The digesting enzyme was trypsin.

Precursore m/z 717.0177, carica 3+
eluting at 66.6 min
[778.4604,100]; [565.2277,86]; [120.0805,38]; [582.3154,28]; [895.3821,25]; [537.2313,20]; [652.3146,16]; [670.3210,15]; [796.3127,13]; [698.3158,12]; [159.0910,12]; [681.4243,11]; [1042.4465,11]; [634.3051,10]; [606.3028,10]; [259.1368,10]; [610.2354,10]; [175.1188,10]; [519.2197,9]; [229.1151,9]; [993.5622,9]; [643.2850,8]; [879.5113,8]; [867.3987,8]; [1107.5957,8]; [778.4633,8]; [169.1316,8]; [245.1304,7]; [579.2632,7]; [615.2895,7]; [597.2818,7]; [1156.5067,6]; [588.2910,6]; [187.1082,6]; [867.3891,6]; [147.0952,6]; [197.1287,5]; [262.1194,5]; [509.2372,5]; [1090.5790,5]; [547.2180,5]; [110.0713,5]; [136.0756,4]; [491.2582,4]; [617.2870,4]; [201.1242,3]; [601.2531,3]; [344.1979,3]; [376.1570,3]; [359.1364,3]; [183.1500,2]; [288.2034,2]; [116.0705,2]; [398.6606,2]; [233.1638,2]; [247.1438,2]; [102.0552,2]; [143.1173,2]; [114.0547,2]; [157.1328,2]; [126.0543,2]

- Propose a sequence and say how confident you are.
  #1 WGNHDWVFNNTPVFFIR 98%

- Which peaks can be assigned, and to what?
  778.4604 y6, 120.0805 Imm-F, 895.3821 b7, 796.3127 b6, 159.0910 Imm-W, 1042.4465 b8, 610.2354 b5, 175.1188 y1, 993.5622 y8, 879.5113 y7, 1107.5957 y9, 169.1316 internal PV-CO, 1156.5067 b9, 867.3891 a7, 197.1287 internal PV, 262.1194 internal FN, 1090.5790 y9-NH3, 110.0713 Imm-H, 344.1979 internal PVF, 288.2034 y2, 398.6606 b6++, 247.1438 internal VF

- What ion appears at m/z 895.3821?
  The ion at m/z 895.3821 is b7, corresponding to the first 7 residues (WGNHDWV), charge 1+.

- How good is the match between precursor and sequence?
  The error is -0.8 ppm, given a calculated m/z of 717.0183.

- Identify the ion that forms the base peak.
  The peak at m/z 778.4604 is the ion y6, which here means the last 6 residues (PVFFIR), charge 1+.

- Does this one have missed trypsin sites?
  None present.